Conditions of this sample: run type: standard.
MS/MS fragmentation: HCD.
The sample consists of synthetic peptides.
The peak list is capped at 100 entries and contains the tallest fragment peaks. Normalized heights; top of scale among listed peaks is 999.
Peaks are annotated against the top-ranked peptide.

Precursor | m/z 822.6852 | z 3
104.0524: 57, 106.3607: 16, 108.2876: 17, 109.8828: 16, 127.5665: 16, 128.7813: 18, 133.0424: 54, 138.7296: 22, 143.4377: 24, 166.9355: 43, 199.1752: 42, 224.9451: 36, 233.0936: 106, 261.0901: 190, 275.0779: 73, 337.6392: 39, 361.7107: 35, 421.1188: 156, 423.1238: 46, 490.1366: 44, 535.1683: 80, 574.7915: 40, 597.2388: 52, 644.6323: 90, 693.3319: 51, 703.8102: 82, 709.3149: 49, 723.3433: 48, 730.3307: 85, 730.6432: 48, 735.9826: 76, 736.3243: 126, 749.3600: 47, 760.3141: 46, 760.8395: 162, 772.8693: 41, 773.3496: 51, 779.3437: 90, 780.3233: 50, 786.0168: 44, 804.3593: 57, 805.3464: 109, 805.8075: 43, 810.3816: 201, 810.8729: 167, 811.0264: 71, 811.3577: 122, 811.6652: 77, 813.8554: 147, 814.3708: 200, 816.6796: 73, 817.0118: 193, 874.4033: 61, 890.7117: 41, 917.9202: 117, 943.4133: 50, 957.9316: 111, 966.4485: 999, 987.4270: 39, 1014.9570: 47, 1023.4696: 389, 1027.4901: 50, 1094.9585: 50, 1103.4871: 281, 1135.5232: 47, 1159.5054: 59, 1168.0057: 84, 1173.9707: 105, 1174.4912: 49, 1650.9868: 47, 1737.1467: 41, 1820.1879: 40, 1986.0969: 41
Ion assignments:
* 693.3319 = y6
* 703.8102 = y13(2+)
* 760.8395 = y14(2+) +N
* 810.3816 = y15(2+) +V
* 874.4033 = y16(2+) +Q
* 917.9202 = y17(2+) +S
* 966.4485 = y18(2+) +P
* 1023.4696 = y19(2+) +N
* 1103.4871 = y20(2+) +C(cam)
* 1168.0057 = y21(2+) +E
* 261.0901 = b2 +ME
* 421.1188 = b3 +C(cam)
* 535.1683 = b4 +N
* 957.9316 = y18-NH3(2+)
* 1014.9570 = y19-NH3(2+)
* 1094.9585 = y20-NH3(2+)
* 1159.5054 = y21-NH3(2+)
* 233.0936 = a2
* 816.6796 = precursor-H2O(3+)
* 817.0118 = precursor-NH3(3+)
* 104.0524 = immonium M
* 133.0424 = immonium C(cam)
Best candidate: MEC(cam)NPSQVNGSRNSPDEC(cam)SVAK (90%)
Mods: carbamidomethylation on C3 and carbamidomethylation on C18 | Mass error: -1.3 ppm | Backbone bonds with an ion: 10 of 21 | Residues the ladder does not order: G10-D16, E17-K22